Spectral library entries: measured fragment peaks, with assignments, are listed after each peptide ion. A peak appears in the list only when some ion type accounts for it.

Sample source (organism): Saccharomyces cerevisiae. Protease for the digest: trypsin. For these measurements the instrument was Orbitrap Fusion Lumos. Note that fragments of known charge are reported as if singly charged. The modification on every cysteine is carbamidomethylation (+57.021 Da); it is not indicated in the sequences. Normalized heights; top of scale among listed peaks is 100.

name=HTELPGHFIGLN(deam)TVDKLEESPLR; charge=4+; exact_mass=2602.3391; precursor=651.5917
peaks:
[239.11,12] [b2]
[472.29,20] [y4]
[481.24,12] [b4]
[601.33,31] [y5]
[635.32,30] [b6]
[730.37,61] [y6]
[744.38,33] [a7]
[754.37,21] [b7-H2O]
[772.38,92] [b7]
[891.45,11] [a8]
[901.43,14] [b8-H2O]
[919.44,46] [b8]
[971.55,23] [y8]
[1086.58,30] [y9]
[1089.55,22] [b10]
[1286.70,32] [y11]
[1401.72,61] [y12]
[1514.81,12] [y13]
[1571.83,85] [y14]
[1684.91,92] [y15]
[1831.98,31] [y16]
[2123.12,30] [y19]
[2603.35,100] [p]
END
Chance of being right: 0.98